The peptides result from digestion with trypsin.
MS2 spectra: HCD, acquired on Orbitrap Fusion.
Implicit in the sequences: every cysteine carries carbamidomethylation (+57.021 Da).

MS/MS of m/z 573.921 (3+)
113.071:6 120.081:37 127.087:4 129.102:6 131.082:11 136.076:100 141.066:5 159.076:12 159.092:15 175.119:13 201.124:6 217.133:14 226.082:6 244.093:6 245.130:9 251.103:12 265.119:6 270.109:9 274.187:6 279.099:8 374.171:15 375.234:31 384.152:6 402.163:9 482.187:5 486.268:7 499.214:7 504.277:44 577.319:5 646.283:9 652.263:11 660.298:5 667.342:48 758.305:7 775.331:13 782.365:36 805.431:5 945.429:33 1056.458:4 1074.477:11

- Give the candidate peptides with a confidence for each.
  GTENPFEYDYETVR
P(correct): 99%

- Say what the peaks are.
  imm Y 136.076 | y5 667.342 | y4 504.277 | imm F 120.081 | y6 782.365 | y7 945.429 | y3 375.234 | int(PFE) 374.171 | int(PF-CO) 217.133 | y1 175.119 | b7 775.331 | int(YD-CO) 251.103 | b2 159.076 | y8 1074.477 | int(PFEYD) 652.263 | a2 131.082 | b4 402.163 | int(PF) 245.130 | b6 646.283 | b3-H2O 270.109 | int(YD) 279.099 | b5 499.214 | y4-H2O 486.268 | b7-NH3 758.305 | b4-H2O 384.152 | int(EN-H2O) 226.082 | y2 274.187 | int(TV) 201.124 | int(EN) 244.093 | b5-NH3 482.187 | b2-H2O 141.066 | y8-H2O 1056.458

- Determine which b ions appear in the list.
  b2, b4, b5, b6 and b7.

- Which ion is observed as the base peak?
  Identity of m/z 136.076: imm Y - the immonium ion of tyrosine.

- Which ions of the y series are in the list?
  y1, y2, y3, y4, y5, y6, y7 and y8.